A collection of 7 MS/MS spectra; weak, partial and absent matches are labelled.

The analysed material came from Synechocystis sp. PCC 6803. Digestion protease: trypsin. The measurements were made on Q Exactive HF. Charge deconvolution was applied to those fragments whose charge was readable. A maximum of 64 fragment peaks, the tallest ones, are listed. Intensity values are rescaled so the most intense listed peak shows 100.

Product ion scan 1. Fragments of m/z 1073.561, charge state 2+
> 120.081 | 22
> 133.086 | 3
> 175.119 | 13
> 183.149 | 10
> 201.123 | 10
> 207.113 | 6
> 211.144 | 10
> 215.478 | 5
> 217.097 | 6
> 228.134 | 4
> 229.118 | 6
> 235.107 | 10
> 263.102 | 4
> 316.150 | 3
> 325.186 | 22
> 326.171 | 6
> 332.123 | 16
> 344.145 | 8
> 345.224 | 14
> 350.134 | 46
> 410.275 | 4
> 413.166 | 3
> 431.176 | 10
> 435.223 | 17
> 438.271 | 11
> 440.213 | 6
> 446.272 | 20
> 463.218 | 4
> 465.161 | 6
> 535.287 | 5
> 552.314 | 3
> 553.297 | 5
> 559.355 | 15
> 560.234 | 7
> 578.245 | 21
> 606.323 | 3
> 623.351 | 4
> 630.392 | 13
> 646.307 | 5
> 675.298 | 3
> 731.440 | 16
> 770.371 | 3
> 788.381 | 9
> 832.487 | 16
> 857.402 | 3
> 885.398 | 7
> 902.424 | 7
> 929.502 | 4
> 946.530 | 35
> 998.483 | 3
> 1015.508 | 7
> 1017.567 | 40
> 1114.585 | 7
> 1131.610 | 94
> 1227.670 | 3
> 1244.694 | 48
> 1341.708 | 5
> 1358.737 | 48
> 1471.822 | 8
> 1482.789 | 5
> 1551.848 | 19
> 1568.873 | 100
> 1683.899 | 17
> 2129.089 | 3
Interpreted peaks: 1568.873 (y15), 1131.610 (y11), 1244.694 (y12), 1358.737 (y13), 350.134 (b3), 1017.567 (y10), 946.530 (y9), 120.081 (F immonium), 325.186 (int PLN), 578.245 (b5), 446.272 (y4), 1551.848 (y15-NH3), 435.223 (a4), 1683.899 (y16), 731.440 (y7), 332.123 (b3-H2O), 832.487 (y8), 559.355 (y5), 345.224 (y3), 630.392 (y6), 175.119 (y1), 438.271 (int PLNL), 211.144 (int PL), 235.107 (b2), 183.149 (int PL-CO), 201.123 (int DI-CO), 431.176 (int SDID), 788.381 (b7), 344.145 (int DID), 1471.822 (y14), 1015.508 (b9), 902.424 (b8), 885.398 (b8-NH3), 560.234 (b5-H2O), 1114.585 (y11-NH3), 440.213 (int DPLN), 229.118 (int DI), 217.097 (b2-H2O), 326.171 (int IDP), 207.113 (a2), 1341.708 (y13-NH3), 463.218 (b4), 228.134 (int LN), 623.351 (int PLNLNA), 929.502 (y9-NH3), 552.314 (int PLNLN), 316.150 (int SDI), 998.483 (b9-NH3), 675.298 (b6), 770.371 (b7-H2O), 1227.670 (y12-NH3)
Proposed peptide: FSDIDPLNLNANTTALTGIR
Probability: 99%
Modified residues: none
Bonds covered: 17 of 19
Species: Synechocystis sp.

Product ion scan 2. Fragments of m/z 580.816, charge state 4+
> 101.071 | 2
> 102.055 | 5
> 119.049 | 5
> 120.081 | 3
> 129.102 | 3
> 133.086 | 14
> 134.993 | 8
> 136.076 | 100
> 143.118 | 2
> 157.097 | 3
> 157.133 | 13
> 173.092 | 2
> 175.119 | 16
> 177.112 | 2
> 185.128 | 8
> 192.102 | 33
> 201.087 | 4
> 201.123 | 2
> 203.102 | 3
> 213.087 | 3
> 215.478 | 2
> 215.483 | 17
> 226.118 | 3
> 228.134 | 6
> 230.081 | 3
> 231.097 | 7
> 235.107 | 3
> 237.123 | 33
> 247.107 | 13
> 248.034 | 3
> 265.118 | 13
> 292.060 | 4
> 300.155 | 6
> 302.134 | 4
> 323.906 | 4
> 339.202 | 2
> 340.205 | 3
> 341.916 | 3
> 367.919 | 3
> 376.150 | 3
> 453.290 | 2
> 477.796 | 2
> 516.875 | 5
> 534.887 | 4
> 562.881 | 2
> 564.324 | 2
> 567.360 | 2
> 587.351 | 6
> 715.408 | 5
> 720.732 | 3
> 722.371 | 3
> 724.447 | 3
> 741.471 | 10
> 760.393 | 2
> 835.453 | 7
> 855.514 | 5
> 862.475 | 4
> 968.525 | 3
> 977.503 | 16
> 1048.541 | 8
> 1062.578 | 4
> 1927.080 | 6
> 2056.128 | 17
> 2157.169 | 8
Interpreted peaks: 136.076 (Y immonium), 237.123 (a2), 2056.128 (y17), 175.119 (y1), 265.118 (b2), 247.107 (b2-H2O), 741.471 (y6), 2157.169 (y18), 231.097 (int TE), 1927.080 (y16), 300.155 (int EAV), 102.055 (E immonium), 855.514 (y7), 201.087 (int EA), 302.134 (int TEA), 724.447 (y6-NH3), 120.081 (F immonium), 203.102 (int TE-CO), 213.087 (int TE-H2O), 376.150 (b3-H2O), 173.092 (int EA-CO), 101.071 (Q immonium), 201.123 (int SI), 567.360 (int PSIIR), 477.796 (y8^2), 215.478 (y5^3)
Proposed peptide: YTEAVEQFREIVNPSIIRR
Probability: 90%
Modified residues: none
Bonds covered: 8 of 18
Species: Synechocystis sp.

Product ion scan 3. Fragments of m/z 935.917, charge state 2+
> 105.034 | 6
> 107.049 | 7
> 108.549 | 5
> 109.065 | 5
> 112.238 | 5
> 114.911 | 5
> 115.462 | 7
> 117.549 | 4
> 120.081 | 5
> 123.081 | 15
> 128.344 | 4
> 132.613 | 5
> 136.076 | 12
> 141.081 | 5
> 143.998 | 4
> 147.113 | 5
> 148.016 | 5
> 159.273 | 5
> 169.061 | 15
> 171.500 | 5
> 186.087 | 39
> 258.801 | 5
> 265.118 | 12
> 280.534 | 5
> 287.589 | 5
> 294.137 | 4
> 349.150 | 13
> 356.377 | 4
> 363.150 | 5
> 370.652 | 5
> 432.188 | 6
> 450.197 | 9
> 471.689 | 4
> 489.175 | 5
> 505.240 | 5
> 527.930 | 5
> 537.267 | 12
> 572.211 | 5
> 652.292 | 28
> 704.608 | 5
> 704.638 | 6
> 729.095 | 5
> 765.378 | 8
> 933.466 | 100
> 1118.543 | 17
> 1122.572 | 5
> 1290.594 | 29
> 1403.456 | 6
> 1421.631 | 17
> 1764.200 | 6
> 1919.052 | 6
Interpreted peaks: 933.466 (y8), 186.087 (b2), 1290.594 (y12), 652.292 (y5), 1118.543 (y10), 1421.631 (y13), 169.061 (b2-NH3), 349.150 (b3), 136.076 (Y immonium), 537.267 (y4), 265.118 (int YT), 450.197 (b4), 765.378 (y6), 432.188 (b4-H2O), 147.113 (y1), 120.081 (F immonium)
Proposed peptide: GQYTMGDGQPAIDDFQK
Probability: 99%
Modified residues: none
Bonds covered: 10 of 16
Species: Synechocystis sp.

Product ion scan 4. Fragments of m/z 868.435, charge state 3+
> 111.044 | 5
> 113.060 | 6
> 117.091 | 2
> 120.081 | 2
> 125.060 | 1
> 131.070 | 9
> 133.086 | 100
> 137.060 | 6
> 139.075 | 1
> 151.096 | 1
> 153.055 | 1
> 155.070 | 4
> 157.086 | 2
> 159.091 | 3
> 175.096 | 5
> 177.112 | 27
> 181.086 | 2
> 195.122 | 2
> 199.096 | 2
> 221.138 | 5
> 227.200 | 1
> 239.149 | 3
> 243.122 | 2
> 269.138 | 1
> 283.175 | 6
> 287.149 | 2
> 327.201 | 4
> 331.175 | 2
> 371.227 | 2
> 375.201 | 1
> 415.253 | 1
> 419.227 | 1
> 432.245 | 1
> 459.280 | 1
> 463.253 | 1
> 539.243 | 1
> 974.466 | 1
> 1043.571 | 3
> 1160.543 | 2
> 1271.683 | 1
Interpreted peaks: 1043.571 (y10), 432.245 (y4), 1271.683 (y12)
Proposed peptide: M[Oxidation]TSTTPEIEALAADIGEQIAIDVAK
Probability: 40%
Other candidates: FSQLNAEDQLALIWFAYLEM[Oxidation]GK, 20%
The evidence is split between these peptides.

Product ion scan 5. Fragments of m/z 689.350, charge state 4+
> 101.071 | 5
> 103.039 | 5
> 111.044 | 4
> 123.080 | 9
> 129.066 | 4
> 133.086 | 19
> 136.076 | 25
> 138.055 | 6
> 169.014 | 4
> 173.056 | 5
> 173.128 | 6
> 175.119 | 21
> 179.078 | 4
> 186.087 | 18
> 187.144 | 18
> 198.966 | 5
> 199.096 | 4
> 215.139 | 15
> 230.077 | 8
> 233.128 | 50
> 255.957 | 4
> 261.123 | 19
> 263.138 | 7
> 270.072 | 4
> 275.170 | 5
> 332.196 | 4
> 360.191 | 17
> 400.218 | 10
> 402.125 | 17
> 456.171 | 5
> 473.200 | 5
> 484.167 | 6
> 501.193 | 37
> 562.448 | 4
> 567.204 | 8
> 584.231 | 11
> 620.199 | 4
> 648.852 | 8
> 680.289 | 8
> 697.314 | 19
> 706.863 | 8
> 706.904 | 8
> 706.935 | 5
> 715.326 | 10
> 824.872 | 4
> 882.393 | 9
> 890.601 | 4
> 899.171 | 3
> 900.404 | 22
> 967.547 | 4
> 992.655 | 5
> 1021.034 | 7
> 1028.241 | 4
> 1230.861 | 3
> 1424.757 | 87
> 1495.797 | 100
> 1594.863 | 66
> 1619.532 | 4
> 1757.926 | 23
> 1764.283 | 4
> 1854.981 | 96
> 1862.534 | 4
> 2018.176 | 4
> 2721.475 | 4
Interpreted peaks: 1495.797 (y14), 1854.981 (y17), 1424.757 (y13), 1594.863 (y15), 233.128 (int PY-CO), 501.193 (b5), 136.076 (Y immonium), 1757.926 (y16), 900.404 (b9), 175.119 (y1), 261.123 (int PY), 697.314 (b7-H2O), 187.144 (int TI-CO), 186.087 (int GQ), 402.125 (b4), 360.191 (int PYV), 215.139 (int TI), 584.231 (b6-H2O), 715.326 (b7), 400.218 (int TIGQ), 882.393 (b9-H2O), 230.077 (int DN), 648.852 (y11^2), 263.138 (int YV), 484.167 (b5-NH3), 173.056 (b2), 101.071 (Q immonium), 473.200 (a5), 129.066 (int AG), 967.547 (y8), 270.072 (b3-H2O)
Proposed peptide: DGDNVTIGQPYVAGATVEGEILSHRR
Probability: 90%
Modified residues: none
Bonds covered: 12 of 25
Species: Synechocystis sp.

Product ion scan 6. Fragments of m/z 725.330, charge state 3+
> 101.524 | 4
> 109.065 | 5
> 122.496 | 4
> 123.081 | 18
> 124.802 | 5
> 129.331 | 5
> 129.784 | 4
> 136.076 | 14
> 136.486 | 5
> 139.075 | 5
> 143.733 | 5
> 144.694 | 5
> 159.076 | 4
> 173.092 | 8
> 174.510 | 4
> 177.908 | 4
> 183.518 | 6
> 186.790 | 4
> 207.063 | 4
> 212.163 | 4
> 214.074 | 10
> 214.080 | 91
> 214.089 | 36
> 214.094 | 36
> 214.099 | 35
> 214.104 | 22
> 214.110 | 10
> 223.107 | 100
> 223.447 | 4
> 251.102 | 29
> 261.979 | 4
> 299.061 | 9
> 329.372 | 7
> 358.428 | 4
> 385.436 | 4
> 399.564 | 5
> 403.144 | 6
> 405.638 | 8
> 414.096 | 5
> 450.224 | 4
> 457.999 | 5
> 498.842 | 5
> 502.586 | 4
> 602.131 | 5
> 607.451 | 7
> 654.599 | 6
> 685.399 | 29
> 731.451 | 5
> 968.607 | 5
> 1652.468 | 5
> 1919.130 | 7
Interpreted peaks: 223.107 (a2), 251.102 (b2), 685.399 (y6), 136.076 (Y immonium), 403.144 (int TADD)
Proposed peptide: SYTADDGSAVEM[Oxidation]VM[Oxidation]PGDRIK
Probability: 60%

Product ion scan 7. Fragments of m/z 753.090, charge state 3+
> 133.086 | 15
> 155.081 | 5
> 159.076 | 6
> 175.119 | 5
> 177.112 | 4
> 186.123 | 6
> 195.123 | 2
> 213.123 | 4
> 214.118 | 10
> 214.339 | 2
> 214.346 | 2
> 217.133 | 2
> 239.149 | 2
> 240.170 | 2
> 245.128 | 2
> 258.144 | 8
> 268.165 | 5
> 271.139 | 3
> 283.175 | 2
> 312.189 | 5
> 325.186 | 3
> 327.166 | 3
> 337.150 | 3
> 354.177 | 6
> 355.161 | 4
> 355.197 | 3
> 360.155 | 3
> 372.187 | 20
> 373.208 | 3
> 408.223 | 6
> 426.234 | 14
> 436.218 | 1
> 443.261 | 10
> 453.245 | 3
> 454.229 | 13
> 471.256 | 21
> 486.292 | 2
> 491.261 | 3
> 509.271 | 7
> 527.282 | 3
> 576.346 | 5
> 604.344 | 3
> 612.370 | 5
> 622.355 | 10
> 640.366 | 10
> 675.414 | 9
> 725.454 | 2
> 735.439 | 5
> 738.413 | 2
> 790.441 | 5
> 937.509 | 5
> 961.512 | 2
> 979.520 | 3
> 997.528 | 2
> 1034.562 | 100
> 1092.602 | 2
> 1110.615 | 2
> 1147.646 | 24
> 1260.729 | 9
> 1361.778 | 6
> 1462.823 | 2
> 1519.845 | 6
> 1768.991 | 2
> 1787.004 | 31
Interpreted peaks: 1034.562 (y9), 1787.004 (y17), 1147.646 (y10), 471.256 (b5), 372.187 (b4), 426.234 (int PGIGT), 454.229 (b5-NH3), 214.118 (int VN), 443.261 (a5), 622.355 (y11-NH3^2), 1260.729 (y11), 675.414 (y6), 258.144 (b3), 509.271 (y9-NH3^2), 186.123 (int VN-CO), 1361.778 (y12), 354.177 (b4-H2O), 1519.845 (y14), 159.076 (b2), 790.441 (y7), 268.165 (int PGI), 155.081 (int PG), 937.509 (y8), 175.119 (y1), 576.346 (y5), 355.161 (b4-NH3), 527.282 (int PGIGTT), 979.520 (b11-H2O), 373.208 (int IGTT), 271.139 (int GVN), 325.186 (int PGIG), 360.155 (int PFD), 453.245 (b5-H2O), 738.413 (b8), 1768.991 (y17-H2O), 1462.823 (y13), 1110.615 (b12), 217.133 (int PF-CO), 245.128 (int PF), 1092.602 (b12-H2O), 997.528 (b11)
Proposed peptide: TGVNVPGIGTTIIPFDVTATKR
Probability: 99%
Modified residues: none
Bonds covered: 15 of 21
Species: Synechocystis sp.